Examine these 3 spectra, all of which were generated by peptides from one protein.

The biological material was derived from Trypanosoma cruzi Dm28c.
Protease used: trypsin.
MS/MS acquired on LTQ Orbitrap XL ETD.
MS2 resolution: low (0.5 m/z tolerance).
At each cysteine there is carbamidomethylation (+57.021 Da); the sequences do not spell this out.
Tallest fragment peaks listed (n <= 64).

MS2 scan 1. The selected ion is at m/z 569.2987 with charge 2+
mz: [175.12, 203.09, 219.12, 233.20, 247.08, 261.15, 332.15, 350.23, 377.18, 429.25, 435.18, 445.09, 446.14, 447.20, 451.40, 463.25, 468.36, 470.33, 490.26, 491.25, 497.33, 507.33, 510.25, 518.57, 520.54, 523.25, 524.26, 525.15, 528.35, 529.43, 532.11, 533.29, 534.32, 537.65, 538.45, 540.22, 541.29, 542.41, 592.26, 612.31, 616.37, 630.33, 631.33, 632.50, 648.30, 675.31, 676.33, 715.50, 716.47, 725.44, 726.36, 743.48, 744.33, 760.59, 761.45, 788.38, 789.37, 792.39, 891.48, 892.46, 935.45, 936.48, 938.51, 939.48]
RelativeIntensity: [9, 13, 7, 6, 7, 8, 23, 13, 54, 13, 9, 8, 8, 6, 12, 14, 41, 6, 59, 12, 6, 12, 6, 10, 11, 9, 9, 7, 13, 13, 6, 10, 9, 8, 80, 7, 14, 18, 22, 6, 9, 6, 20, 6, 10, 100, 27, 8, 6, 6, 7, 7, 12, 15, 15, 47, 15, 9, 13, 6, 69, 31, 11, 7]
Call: TTFLNAISDR, probability 0.99
Interpreted peaks:
  377.18 y3
  490.26 y4
  675.31 y6
  788.38 y7
  935.45 y8
  468.36 y8²⁺
  203.09 b2
  350.23 b3
  463.25 b4
  648.30 b6
  761.45 b7
  332.15 b3-H2O
  630.33 b6-H2O
  631.33 b6-NH3
  743.48 b7-H2O
  744.33 b7-NH3
  435.18 a4
  175.12 y1 or a2
  491.25 y4 13C
  632.50 b6-NH3 13C
  676.33 y6 13C
  789.37 y7 13C
  936.48 y8 13C

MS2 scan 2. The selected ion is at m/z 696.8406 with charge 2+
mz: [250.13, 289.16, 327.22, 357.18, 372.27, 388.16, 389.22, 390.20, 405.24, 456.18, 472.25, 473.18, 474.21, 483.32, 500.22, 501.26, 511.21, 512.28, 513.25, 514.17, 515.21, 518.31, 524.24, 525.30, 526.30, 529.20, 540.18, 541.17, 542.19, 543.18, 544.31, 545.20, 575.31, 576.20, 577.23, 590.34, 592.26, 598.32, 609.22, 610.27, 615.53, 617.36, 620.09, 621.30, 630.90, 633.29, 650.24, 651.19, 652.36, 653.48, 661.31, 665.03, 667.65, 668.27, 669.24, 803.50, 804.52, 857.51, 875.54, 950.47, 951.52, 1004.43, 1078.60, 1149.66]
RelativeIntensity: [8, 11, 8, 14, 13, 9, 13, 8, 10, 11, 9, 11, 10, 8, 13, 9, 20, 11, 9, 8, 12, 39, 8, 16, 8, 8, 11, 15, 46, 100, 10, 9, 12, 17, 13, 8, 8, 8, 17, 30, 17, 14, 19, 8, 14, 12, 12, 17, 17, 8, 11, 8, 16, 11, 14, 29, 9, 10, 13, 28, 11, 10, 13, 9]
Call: GSVAQFDAVEQNK, probability 0.99
Interpreted peaks:
  389.22 y3
  518.31 y4
  617.36 y5
  803.50 y7
  950.47 y8
  1078.60 y9
  1149.66 y10
  575.31 y10²⁺
  590.34 b6
  875.54 b9
  1004.43 b10
  372.27 y3-NH3
  857.51 b9-H2O
  804.52 y7 13C
  951.52 y8 13C

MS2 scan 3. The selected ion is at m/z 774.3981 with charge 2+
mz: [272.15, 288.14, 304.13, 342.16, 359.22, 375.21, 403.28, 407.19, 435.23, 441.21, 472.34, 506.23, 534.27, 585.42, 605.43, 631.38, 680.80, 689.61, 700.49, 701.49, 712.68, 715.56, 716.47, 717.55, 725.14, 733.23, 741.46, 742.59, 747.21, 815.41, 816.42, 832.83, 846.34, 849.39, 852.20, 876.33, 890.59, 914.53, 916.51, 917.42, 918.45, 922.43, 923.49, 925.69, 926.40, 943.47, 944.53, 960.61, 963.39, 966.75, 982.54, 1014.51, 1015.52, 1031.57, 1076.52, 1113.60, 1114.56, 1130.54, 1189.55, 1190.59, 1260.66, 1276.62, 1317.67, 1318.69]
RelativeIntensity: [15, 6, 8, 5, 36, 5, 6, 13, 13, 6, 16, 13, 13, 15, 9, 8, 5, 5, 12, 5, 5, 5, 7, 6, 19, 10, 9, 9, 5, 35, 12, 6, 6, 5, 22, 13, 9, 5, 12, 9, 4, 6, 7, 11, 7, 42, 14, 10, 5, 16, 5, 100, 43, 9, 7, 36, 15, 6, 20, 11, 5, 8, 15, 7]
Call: MVGFVAQDDILSPR, probability 0.99
Interpreted peaks:
  272.15 y2
  359.22 y3
  472.34 y4
  585.42 y5
  700.49 y6
  815.41 y7
  943.47 y8
  1014.51 y9
  1113.60 y10
  1260.66 y11
  1317.67 y12
  288.14 b3
  435.23 b4
  534.27 b5
  605.43 b6
  733.23 b7
  963.39 b9
  1076.52 b10
  1189.55 b11
  1276.62 b12
  342.16 y3-NH3
  926.40 y8-NH3
  716.47 b7-NH3
  407.19 a4
  506.23 a5
  701.49 y6 13C
  816.42 y7 13C
  944.53 y8 13C
  1015.52 y9 13C
  1114.56 y10 13C
  1190.59 b11 13C
  1318.69 y12 13C

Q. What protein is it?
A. ABC transporter (TCDM_08166, V5D8T8).

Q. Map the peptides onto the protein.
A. GSVAQFDAVEQNK (51-63), TTFLNAISDR (113-122), MVGFVAQDDILSPR (149-162).

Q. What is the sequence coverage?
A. Coverage by residue: 37 of 665 (6%).